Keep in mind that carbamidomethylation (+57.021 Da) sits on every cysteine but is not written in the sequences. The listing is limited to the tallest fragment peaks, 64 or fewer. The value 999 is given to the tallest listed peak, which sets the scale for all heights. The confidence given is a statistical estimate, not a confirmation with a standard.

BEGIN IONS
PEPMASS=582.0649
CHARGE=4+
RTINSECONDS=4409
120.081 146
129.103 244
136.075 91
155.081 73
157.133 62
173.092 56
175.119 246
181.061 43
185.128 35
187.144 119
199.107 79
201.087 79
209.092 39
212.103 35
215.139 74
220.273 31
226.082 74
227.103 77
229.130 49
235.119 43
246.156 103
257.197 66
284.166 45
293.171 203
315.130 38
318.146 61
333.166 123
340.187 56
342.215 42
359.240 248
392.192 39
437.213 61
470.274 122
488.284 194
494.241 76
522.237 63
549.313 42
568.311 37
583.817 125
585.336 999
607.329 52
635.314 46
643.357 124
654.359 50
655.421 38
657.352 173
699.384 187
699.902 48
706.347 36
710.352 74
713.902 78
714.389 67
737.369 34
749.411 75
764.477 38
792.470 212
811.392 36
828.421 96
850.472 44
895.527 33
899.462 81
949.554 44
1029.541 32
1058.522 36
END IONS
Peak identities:
* 120.081 = Imm-F
* 129.103 = b2^2
* 136.075 = Imm-Y
* 155.081 = internal PG
* 157.133 = internal AI-CO
* 173.092 = internal AE-CO
* 175.119 = y1
* 185.128 = internal AI
* 199.107 = internal PE-CO
* 201.087 = internal AE
* 209.092 = internal PE-H2O
* 212.103 = internal NP
* 227.103 = internal PE
* 229.130 = y2-NH3
* 235.119 = internal HP
* 246.156 = y2
* 257.197 = b2
* 284.166 = y5-H2O^2
* 293.171 = y5^2
* 315.130 = internal AEN
* 318.146 = internal PGY
* 340.187 = internal PEL
* 342.215 = y3-NH3
* 359.240 = y3
* 437.213 = internal DAIH
* 470.274 = y4-H2O
* 488.284 = y4
* 522.237 = internal PGYGF
* 568.311 = y5-NH3
* 583.817 = b11^2
* 585.336 = y5
* 655.421 = b6
* 657.352 = b12^2
* 699.384 = y6
* 710.352 = y13-NH3^2
* 713.902 = b13^2
* 749.411 = b14^2
* 764.477 = a7
* 792.470 = b7
* 811.392 = y7-NH3
* 828.421 = y7
* 899.462 = y8
Interpretation: KKVDAIHPGYGFLAENPELAR
Confidence: confident
Modified residues: none | Formula: C106H165N29O30 | Error: +1.2 ppm | Explained intensity: 79% | Backbone bonds with an ion: 13 of 20 | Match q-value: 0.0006 | Precursor neutral mass: 2324.230 Da | Order not fixed by the main ion series: V3-I6, P8-G11

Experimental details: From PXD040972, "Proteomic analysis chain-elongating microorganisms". Cell pellets lysed by bead beating in TEAB/NaDOC/B-PER, TCA precipitation, reduction, alkylation, trypsin digestion, HLB SPE; nanoLC C18 (EASY-nLC 1200) with Q Exactive Plus Orbitrap, DDA top 10, label-free quantification. Recorded for this sample: organism: Clostridium kluyveri-dominated enrichment culture; material: cell pellet; medium: mineral medium. For digestion, trypsin was used. Fragment ions were generated by HCD.